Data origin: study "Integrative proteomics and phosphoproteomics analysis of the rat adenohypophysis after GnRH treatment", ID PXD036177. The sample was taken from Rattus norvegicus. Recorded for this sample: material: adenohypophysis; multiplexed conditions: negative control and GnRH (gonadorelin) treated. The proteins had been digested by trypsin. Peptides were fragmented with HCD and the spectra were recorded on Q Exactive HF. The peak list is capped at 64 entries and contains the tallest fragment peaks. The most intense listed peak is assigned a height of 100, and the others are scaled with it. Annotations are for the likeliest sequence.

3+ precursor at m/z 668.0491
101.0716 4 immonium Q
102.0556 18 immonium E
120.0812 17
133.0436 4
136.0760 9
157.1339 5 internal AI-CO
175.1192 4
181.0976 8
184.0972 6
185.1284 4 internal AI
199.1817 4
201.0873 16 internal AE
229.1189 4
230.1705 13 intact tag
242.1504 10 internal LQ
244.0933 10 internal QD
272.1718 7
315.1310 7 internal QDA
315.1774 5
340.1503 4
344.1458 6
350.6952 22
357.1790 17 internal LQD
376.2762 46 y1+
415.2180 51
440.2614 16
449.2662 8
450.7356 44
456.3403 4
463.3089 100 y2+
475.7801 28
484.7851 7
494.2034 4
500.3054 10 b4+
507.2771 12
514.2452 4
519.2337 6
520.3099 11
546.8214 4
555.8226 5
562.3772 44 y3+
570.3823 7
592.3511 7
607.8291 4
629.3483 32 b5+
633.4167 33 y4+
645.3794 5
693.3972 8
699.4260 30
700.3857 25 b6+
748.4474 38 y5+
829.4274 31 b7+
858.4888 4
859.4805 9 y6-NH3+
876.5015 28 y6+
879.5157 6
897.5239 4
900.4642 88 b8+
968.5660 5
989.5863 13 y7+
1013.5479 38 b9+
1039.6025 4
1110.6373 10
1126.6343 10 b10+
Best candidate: (tmt)-GAAAEAEAILQDAVSK(tmt)
How sure: 0.99
PTMs: a TMT 6/10/11-plex tag on the N-terminus and a TMT 6/10/11-plex tag on K16
Chemical formula: C81[13C]8H150N20[15N]2O29
Theoretical neutral mass: 2001.1148 Da
Mass error: +5.3 ppm
Explained intensity: 62%
Backbone bonds with an ion: 12 of 15
Measured neutral mass: 2001.125 Da
Stretches of unproven order: G1-A4